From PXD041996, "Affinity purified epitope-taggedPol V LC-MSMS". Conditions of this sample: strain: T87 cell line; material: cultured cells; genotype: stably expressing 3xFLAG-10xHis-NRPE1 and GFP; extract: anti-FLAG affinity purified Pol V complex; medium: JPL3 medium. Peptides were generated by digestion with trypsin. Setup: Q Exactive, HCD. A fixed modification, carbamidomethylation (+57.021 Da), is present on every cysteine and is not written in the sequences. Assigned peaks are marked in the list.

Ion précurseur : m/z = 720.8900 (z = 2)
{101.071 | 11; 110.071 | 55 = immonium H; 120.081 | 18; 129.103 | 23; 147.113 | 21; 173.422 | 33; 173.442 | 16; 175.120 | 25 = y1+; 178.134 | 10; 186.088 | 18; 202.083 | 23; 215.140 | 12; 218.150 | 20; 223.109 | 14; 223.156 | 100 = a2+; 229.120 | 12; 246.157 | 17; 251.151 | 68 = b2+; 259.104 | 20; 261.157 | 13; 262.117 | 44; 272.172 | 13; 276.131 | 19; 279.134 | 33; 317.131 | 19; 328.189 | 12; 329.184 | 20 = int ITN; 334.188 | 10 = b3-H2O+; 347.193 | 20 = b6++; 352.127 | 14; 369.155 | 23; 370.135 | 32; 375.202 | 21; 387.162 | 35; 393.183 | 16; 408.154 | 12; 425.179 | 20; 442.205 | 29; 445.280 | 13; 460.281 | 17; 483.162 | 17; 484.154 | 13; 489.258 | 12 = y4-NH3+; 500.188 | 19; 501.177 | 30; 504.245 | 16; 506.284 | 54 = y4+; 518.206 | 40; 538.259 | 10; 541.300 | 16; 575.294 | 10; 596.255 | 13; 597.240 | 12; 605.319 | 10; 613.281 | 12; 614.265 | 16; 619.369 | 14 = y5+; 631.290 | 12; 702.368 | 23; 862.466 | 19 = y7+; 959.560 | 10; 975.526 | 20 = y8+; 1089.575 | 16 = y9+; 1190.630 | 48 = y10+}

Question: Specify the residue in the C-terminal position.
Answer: Residue: arginine (R).

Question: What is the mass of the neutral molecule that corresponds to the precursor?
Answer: It is 1439.765 Da, since (m/z − 1.00728) × 2 gives that value.

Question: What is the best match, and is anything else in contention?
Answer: {"HITNINELPPHR": "confident, 99%"}

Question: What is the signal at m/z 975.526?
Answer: m/z 975.526, ion y8+, the last 8 residues (INELPPHR), charge 1+.